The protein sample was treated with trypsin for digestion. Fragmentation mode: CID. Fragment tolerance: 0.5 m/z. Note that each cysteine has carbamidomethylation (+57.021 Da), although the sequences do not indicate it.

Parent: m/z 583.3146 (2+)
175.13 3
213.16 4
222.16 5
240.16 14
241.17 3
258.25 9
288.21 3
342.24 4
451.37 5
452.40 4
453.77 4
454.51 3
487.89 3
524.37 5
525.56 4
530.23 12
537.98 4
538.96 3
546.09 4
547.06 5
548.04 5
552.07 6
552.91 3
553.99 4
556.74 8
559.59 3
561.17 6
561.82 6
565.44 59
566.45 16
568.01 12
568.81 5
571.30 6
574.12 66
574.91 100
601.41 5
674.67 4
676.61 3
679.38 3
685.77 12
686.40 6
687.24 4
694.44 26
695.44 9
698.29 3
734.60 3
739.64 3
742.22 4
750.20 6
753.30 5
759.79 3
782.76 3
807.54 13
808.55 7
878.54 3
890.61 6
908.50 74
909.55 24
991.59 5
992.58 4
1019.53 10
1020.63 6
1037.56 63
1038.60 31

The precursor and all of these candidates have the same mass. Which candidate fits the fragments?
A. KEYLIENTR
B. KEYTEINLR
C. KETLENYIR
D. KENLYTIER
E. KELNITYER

Select C (KETLENYIR). Looking at matched b and y ions, we get 7 for A, 8 for B, 13 for C, 6 for D and 7 for E.

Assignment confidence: 99%
Fragment matches: [(175.13, "y1"), (240.16, "b2-18"), (258.25, "b2"), (288.21, "y2"), (342.24, "b3-17"), (451.37, "y3"), (565.44, "y4"), (566.45, "y4 isotope"), (574.12, "precursor-18(2+)"), (601.41, "b5"), (694.44, "y5"), (695.44, "y5 isotope"), (807.54, "y6"), (808.55, "y6 isotope"), (878.54, "b7"), (890.61, "y7-18"), (908.50, "y7"), (909.55, "y7 isotope"), (991.59, "b8"), (992.58, "b8 isotope"), (1019.53, "y8-18"), (1037.56, "y8"), (1038.60, "y8 isotope")]